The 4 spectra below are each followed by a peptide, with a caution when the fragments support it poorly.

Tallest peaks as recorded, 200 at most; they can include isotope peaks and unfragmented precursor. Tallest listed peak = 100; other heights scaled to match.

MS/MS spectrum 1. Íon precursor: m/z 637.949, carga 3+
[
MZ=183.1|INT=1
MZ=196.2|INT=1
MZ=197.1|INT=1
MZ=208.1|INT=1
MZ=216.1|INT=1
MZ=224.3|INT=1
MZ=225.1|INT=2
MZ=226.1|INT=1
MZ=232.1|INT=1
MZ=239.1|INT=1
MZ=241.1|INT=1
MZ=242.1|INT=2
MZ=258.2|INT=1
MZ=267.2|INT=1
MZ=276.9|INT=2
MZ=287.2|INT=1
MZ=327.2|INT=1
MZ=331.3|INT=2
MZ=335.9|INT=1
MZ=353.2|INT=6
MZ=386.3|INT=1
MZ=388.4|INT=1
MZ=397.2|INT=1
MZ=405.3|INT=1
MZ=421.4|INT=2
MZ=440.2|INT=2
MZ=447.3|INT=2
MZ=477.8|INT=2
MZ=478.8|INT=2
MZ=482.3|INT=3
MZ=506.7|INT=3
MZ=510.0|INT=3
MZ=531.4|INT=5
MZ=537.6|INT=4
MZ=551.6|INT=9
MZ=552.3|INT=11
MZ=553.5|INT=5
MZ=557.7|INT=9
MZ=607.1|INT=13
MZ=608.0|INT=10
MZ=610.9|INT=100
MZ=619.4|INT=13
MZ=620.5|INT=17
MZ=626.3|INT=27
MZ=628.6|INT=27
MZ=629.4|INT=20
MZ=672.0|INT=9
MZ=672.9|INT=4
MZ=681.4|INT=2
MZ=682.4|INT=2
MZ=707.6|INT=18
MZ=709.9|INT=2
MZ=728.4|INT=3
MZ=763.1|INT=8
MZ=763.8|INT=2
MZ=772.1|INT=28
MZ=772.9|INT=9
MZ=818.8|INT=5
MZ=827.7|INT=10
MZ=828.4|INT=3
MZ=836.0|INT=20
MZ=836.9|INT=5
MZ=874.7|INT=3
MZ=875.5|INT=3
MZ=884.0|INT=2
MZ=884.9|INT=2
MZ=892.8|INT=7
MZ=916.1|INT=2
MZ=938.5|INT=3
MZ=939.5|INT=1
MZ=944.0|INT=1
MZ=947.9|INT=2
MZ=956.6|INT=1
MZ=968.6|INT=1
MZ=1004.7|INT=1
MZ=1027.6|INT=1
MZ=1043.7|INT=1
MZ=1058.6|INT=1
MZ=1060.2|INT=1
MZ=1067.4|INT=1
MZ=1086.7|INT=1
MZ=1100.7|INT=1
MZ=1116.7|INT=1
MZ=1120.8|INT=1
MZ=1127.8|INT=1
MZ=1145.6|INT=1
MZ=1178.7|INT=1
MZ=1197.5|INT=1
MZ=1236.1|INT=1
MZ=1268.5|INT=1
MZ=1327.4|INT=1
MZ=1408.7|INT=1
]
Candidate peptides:
1. QLQEAEQEM(ox)EEM(ox)KEK (prob. 99%)
Matched peaks:
772.1 → y12++
836.0 → y13++
707.6 → y11++
607.1 → y9++
552.3 → b9++ or b5-H2O
672.0 → y10++
557.7 → y13+++
763.1 → y12-H2O++ or y12-NH3++
892.8 → y14++
353.2 → b3-NH3
818.8 → b13++
482.3 → b4-NH3

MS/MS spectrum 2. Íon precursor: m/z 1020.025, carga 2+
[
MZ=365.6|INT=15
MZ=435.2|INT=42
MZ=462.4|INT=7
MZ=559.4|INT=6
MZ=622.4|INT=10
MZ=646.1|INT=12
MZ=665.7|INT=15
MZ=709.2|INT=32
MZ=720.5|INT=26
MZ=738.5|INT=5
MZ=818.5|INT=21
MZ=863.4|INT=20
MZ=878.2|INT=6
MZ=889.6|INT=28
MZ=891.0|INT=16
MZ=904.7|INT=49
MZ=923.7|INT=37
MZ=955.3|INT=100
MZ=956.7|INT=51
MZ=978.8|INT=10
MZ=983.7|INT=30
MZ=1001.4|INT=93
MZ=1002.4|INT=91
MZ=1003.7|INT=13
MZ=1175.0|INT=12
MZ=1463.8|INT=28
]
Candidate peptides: not identified

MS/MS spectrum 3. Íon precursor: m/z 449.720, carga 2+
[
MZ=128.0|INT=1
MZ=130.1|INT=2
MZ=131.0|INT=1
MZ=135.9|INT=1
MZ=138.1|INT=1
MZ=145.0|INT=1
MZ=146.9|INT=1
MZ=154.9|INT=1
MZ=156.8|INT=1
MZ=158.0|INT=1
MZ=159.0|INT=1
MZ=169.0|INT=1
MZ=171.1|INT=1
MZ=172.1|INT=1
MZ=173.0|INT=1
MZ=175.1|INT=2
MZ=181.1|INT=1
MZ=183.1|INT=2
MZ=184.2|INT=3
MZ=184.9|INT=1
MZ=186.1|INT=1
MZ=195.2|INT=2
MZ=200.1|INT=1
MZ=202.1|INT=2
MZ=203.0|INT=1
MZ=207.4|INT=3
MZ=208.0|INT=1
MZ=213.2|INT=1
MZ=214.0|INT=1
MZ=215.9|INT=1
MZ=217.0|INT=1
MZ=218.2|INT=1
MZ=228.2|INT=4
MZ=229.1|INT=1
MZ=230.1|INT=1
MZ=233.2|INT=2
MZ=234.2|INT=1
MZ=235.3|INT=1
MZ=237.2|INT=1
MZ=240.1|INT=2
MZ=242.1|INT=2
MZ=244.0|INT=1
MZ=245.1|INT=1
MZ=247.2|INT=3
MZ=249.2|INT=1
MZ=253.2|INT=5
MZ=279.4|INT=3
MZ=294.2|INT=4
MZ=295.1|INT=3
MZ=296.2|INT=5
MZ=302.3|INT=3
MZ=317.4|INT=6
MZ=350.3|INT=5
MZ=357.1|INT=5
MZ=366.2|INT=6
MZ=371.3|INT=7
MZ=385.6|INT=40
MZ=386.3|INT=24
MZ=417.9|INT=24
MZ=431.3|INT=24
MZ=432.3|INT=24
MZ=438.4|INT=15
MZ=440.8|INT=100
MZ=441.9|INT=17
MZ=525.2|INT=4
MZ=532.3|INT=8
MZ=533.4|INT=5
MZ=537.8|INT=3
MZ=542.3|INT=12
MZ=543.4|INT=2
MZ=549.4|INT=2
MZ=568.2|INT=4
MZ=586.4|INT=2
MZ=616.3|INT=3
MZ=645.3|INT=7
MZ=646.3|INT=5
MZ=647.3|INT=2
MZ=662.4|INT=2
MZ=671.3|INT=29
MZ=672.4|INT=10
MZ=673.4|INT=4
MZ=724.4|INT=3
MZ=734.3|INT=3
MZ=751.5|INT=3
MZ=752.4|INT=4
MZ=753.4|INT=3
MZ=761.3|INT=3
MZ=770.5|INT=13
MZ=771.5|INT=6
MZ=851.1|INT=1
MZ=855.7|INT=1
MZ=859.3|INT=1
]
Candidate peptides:
1. GAVETFM(ox)K (prob. 90%)
Matched peaks:
440.8 → p-H2O++
385.6 → y6++
671.3 → y5
770.5 → y6
542.3 → y4
672.4 → y5 M+1
771.5 → y6 M+1
228.2 → b3
294.2 → y2
525.2 → y4-NH3
734.3 → b7-H2O
543.4 → y4 M+1

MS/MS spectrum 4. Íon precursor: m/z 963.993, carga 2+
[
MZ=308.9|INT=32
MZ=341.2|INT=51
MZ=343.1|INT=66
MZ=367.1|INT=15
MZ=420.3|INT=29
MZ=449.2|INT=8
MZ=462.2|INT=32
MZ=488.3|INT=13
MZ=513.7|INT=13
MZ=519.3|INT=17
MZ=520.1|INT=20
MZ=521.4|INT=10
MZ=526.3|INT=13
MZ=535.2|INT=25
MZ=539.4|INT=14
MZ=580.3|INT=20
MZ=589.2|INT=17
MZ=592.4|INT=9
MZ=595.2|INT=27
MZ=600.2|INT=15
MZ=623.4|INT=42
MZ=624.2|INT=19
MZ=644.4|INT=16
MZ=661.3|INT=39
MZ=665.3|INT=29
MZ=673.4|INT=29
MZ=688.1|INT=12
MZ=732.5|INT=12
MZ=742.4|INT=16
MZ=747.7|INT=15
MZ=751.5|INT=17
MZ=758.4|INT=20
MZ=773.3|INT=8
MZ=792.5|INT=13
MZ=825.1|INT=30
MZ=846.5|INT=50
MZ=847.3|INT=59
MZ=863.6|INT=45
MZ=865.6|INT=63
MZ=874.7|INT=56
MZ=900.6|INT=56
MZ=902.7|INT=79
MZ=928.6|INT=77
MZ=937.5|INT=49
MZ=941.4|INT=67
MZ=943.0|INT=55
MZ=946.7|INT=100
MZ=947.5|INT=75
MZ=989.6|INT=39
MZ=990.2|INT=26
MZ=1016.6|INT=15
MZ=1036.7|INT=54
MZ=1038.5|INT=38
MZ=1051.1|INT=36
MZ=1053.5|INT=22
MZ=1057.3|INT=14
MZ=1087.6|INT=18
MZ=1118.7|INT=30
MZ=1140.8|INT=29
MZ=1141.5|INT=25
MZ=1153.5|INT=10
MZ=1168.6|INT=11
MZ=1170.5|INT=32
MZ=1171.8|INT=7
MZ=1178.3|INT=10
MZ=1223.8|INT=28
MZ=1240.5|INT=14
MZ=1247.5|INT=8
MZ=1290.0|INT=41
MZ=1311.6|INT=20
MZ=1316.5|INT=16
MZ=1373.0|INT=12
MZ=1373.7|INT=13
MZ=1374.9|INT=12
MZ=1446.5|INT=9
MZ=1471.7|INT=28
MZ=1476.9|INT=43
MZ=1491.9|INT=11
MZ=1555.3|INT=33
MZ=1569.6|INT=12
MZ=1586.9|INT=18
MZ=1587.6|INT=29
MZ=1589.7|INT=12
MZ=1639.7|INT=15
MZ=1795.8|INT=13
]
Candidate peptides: unassigned

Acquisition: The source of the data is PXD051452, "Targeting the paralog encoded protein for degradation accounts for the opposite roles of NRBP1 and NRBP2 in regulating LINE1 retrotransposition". In terms of species, the sample is from Homo sapiens. Cleavage enzyme: trypsin. Expect fragment mass errors of up to 0.5 m/z.